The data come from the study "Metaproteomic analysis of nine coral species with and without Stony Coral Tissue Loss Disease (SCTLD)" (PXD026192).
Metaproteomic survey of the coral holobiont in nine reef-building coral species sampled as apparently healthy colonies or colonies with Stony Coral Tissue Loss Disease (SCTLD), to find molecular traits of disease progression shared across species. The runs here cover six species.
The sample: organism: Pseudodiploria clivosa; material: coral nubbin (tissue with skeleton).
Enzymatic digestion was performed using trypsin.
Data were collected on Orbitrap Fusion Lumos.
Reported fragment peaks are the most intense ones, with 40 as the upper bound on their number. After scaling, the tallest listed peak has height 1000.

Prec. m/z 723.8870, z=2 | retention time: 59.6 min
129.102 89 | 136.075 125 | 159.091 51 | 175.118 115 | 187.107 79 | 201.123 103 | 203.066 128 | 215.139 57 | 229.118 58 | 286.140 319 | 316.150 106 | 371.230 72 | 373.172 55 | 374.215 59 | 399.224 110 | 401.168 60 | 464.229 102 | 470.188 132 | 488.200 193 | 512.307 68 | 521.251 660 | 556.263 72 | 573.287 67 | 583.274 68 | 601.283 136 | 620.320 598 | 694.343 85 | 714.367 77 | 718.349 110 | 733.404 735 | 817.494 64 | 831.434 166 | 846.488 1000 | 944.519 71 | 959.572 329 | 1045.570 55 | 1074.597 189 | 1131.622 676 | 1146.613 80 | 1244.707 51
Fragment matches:
y1 175.118
int. DI-CO 201.123
b2 203.066
int. DI 229.118
int. DIG 286.140
b3 316.150
b4 373.172
int. IGDI 399.224
int. DIGD 401.168
y4 464.229
b5-H2O 470.188
b5 488.200
y5 521.251
a6 573.287
b6-H2O 583.274
b6 601.283
y6 620.320
b7 714.367
y7 733.404
y8 846.488
y9 959.572
y10 1074.597
y11 1131.622
y12 1244.707
Candidate: SDIGDILLVGGMTR
Est. probability: 99%
PTMs: none; Formula: C61H107N17O21S; Monoisotopic mass: 1445.7548 Da; Explained intensity: 82%; Cleavages seen: 10 of 13; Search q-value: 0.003; Measured neutral mass: 1445.759 Da; Order not fixed by the main ion series: S1-D2, G11-T13